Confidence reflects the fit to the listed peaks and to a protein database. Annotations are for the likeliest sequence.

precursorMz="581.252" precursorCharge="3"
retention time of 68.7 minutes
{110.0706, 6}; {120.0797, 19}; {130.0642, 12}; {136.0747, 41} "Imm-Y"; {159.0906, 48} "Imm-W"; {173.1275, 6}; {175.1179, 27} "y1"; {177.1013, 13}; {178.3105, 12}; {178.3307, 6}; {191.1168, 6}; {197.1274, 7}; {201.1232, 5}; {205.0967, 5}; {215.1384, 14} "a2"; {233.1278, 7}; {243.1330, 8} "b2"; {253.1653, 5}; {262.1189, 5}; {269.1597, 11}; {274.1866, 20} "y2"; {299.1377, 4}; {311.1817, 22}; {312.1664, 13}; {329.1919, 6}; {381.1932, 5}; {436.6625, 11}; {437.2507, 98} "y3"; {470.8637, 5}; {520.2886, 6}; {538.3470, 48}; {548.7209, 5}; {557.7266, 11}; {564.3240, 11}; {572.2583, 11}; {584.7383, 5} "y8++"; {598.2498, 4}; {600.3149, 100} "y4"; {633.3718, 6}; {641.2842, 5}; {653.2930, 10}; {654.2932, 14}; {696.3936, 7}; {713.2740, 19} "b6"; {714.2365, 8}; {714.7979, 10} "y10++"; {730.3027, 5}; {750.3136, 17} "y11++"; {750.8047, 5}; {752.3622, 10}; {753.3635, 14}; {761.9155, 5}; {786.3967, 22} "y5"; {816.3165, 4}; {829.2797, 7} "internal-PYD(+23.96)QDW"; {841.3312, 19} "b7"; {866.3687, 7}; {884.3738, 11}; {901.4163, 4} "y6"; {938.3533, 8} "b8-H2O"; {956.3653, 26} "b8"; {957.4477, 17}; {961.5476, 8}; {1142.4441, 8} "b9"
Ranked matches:
- ELAPYDQDWYYVR and an aluminium ion in place of three protons (+23.958 Da), position not fixed by the fragments [0.90]
Observed mass: 1740.734 Da

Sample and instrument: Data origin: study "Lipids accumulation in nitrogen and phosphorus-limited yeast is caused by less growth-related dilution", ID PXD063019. Organisms in this study: Yarrowia lipolytica and Rhodotorula toruloides. Sample conditions: strain: IFO0880; material: cells; method: label-free data-dependent acquisition, Orbitrap Fusion Lumos. The protease here was trypsin. These are HCD spectra.